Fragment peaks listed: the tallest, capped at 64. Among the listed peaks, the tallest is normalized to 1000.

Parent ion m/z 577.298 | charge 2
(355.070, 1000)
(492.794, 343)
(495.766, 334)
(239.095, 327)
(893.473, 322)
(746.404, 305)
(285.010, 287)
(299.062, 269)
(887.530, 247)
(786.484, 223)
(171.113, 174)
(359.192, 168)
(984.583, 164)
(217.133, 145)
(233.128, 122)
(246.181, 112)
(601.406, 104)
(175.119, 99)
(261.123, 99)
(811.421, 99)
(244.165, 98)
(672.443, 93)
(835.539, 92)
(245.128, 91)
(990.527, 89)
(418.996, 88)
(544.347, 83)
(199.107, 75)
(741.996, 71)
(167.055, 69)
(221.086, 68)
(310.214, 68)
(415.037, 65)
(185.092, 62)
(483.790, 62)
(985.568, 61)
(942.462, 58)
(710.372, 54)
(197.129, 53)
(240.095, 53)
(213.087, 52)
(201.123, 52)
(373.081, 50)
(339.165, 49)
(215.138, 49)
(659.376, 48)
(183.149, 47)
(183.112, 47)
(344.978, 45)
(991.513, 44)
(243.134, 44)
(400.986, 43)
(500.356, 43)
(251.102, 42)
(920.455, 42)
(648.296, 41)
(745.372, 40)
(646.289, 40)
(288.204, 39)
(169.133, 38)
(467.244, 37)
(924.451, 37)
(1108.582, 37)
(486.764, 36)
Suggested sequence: YPFSDAQVVK (99%)
Elemental formula: C54H80N12O16
Monoisotopic mass: 1152.5815 Da
Organism: Aquifex aeolicus
Precursor neutral mass: 1152.581 Da
Residues whose order the peaks leave open: A6-V8, V9-K10
Fragment annotation:
- 233.128: a2
- 246.181: y2
- 261.123: b2
- 486.764: y9-H2O²⁺
- 495.766: y9²⁺
- 544.347: y5
- 659.376: y6
- 746.404: y7
- 893.473: y8
- 990.527: y9
Likely interfering peptide: VAPTNATVLLR, 2+, precursor 577.85. Ions: b2 171.113, y1 175.119, y2 288.204, y4 500.356, y5 601.406, y6 672.443, y7 786.484, y8 887.530, y9 984.583

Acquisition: This one is from Aquifex aeolicus. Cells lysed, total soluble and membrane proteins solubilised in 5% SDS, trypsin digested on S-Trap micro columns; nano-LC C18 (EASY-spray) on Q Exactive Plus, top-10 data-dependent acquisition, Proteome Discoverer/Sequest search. Recorded for this sample: strain: VF5; material: cells; medium: SME mineral medium with thiosulfate under H2/CO2; time: late exponential phase; extract: total protein extract (5% SDS), S-Trap digestion. Enzyme used for proteolysis: trypsin. Fragmentation was carried out by HCD.